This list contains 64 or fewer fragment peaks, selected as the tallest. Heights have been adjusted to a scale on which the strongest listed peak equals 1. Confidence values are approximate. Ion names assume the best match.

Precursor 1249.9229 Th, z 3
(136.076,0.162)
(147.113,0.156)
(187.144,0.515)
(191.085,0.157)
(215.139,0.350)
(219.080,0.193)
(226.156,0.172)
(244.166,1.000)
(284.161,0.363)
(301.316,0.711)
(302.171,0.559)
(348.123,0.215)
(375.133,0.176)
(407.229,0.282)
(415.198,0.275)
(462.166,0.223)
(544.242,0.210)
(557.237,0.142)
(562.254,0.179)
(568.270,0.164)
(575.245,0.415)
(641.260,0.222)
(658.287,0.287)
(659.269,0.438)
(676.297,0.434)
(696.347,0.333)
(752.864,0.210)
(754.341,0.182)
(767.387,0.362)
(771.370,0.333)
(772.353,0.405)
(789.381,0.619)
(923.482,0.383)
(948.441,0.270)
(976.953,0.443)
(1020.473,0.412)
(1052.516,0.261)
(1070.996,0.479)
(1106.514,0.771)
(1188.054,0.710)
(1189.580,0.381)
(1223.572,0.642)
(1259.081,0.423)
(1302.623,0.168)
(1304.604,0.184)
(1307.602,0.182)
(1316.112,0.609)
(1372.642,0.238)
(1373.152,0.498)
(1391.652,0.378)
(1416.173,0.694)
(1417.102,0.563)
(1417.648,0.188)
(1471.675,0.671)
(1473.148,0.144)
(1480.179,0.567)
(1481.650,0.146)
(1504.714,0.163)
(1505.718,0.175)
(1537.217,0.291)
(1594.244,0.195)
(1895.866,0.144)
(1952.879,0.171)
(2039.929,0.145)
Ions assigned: y(1)+ +K (147.113), y(2)+ +P (244.166), y(3)+ +Y (407.229), y(6)+ +STT (696.347), y(7)+ +A (767.387), y(9)+ +GV (923.482), y(10)+ +E (1052.516), y(11)+ +H (1189.580), y(12)+ +D (1304.604), y(13)+ +S (1391.652), y(14)+ +L (1504.714), y(14)++ (752.864), y(17)+ +PMY (1895.866), y(17)++ (948.441), y(18)+ +G (1952.879), y(18)++ (976.953), y(19)+ +S (2039.929), y(19)++ (1020.473), y(20)++ +T (1070.996), y(21)++ +A (1106.514), y(22)++ +Y (1188.054), y(23)++ +A (1223.572), y(24)++ +A (1259.081), y(25)++ +N (1316.112), y(26)++ +L (1372.642), y(27)++ +S (1416.173), y(28)++ +Q (1480.179), b(2)+ +TL (215.139), b(3)+ +S (302.171), b(5)+ +ME (562.254), b(6)+ +N (676.297), b(7)+ +I (789.381), b(12)+ (1302.623), y(2)-H2O+ (226.156), y(25)-NH3++ (1307.602), y(28)-NH3++ (1471.675), b(3)-H2O+ (284.161), b(4)-H2O+ (415.198), b(5)-H2O+ (544.242), b(6)-H2O+ (658.287), b(6)-NH3+ (659.269), b(7)-H2O+ (771.370), b(7)-NH3+ (772.353), a(2)+ (187.144), internal-SM-CO (191.085), internal-SM (219.080), internal-SME (348.123), internal-MEN (375.133), internal-SMEN (462.166), immonium Y (136.076), y(26)++ iso1 (1373.152), y(14)+ iso1 (1505.718)
Possible identities:
  TLSMENIQSLNAAYATSGPMYLSDHEGVASTTYPK	secure
Modifications: none; Chemical formula: C162H251N41O57S2; Calculated monoisotopic mass: 3746.7444 Da; Mass error: +0.7 ppm; Explained intensity: 85%; Backbone bonds with an ion: 27 of 34; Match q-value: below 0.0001; Protein: ERC protein 2 (Erc2, Q6PH08); Position in protein: 43-77; Species: Mus musculus; Measured neutral mass: 3746.747 Da; Order not shown by the fragments: T1-L2, M4-E5, P19-Y21, G27-V28, S30-T32

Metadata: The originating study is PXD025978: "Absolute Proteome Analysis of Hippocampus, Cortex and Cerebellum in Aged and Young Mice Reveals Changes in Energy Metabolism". Species: Mus musculus. Recorded for this sample: strain: C57BL/10J; extract: SDS lysate, MED FASP LysC and trypsin digest. Cleaved with trypsin. Setup: Q Exactive HF, HCD.